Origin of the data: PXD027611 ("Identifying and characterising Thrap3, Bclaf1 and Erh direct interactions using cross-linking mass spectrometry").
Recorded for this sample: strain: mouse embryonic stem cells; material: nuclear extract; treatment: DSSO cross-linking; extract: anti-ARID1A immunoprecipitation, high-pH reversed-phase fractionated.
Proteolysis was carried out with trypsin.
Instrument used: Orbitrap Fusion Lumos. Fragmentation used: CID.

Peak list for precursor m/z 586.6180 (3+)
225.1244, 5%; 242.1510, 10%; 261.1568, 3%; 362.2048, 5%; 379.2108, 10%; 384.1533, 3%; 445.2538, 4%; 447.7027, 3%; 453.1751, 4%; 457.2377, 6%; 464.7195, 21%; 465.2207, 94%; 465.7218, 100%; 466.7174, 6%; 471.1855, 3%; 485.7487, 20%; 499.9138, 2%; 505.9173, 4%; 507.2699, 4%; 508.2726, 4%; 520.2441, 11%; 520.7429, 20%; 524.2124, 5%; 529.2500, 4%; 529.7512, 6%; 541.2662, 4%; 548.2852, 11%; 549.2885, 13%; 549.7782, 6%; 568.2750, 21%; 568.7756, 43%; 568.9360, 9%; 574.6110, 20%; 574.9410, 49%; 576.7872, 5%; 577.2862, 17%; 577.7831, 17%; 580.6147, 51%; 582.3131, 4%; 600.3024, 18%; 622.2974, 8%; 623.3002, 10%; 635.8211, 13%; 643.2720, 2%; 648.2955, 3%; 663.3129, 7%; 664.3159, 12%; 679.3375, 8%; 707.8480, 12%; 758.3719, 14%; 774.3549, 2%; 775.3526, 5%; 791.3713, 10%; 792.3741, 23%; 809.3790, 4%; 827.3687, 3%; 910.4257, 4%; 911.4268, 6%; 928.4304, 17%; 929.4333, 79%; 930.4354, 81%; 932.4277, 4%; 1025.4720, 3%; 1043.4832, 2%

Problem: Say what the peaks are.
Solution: parent-H2O+++ = 580.6147, b16++ = 792.3741, y9++ = 485.7487, y11++ = 600.3024, y15++ = 758.3719, y12++ = 635.8211, y14++ = 707.8480, y13++ = 679.3375, y8++ = 457.2377, y10++ = 549.7782, y5 = 582.3131, y10-NH3++ = 541.2662, y15+++ = 505.9173, y4 = 445.2538, b13-H2O++ = 648.2955, b5-NH3 = 471.1855, b9-H2O = 827.3687, b4-NH3 = 384.1533, b7-NH3 = 643.2720

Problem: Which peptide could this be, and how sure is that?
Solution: QNTGSATQGPAYHGVNR
ID confidence: 0.99